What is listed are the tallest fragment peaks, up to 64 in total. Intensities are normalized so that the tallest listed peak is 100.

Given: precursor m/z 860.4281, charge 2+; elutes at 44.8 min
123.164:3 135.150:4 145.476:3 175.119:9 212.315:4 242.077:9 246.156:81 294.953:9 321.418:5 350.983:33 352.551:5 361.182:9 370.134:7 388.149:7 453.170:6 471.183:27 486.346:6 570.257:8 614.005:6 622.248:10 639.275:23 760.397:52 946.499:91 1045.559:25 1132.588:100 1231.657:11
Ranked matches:
- N(deam)GSQTVSVSVSQALDAR | 98%
Modifications: deamidation on N1
Theoretical neutral mass: 1718.8435 Da
Mass error: -1.1 ppm
Stretches of unproven order: N1-Q4, S9-V10, S11-L14
Fragment matches: y1 at 175.119 | b3-H2O at 242.077 | y2 at 246.156 | y3 at 361.182 | b4-H2O at 370.134 | b4 at 388.149 | b5-H2O at 471.183 | b6-H2O at 570.257 | y7 at 760.397 | y9 at 946.499 | y10 at 1045.559 | y11 at 1132.588 | y12 at 1231.657

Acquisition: The biological material was derived from Homo sapiens. The proteins underwent trypsin digestion. The data were collected using HCD fragmentation.